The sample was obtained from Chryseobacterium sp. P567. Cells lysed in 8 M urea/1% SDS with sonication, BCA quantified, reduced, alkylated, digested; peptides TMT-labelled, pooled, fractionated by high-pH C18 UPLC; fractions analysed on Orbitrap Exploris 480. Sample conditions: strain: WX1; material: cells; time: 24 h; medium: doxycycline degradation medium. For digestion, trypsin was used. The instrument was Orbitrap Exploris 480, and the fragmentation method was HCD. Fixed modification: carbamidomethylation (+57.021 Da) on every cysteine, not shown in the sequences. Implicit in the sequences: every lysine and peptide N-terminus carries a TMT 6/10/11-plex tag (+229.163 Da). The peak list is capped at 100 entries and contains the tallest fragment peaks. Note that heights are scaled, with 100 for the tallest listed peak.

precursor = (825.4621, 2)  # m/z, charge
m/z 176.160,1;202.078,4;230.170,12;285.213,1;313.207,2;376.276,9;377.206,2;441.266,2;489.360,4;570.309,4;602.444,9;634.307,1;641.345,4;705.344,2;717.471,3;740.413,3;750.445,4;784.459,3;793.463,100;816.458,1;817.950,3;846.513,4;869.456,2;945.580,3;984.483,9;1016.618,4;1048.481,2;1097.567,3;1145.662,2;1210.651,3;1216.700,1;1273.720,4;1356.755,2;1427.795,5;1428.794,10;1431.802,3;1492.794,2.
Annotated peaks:
- tag ion, 230.170
- y1, 376.276
- b1, 377.206
- b3-CH4SO, 441.266
- y2, 489.360
- b4-CH4SO, 570.309
- y3, 602.444
- b4, 634.307
- b5-CH4SO, 641.345
- b5, 705.344
- y4, 717.471
- b6-CH4SO, 740.413
- precursor-CH4SO++, 793.463
- precursor-H2O++, 816.458
- y5, 846.513
- b7-CH4SO, 869.456
- y6, 945.580
- b8-CH4SO, 984.483
- y7, 1016.618
- b8, 1048.481
- b9-CH4SO, 1097.567
- y8, 1145.662
- b10-CH4SO, 1210.651
- y9, 1216.700
- y10, 1273.720
Proposed peptides:
  M(+15.99)GAEAVEDLLK (confidence 0.99)
PTMs: oxidation on M1
Calculated mass: 1648.9112 Da
Intensity explained: 83%
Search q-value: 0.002
Source protein: DNA-directed RNA polymerase subunit beta' (rpoC, A0A1Z3W9B4)
Protein positions: 190-200
Precursor neutral mass: 1648.910 Da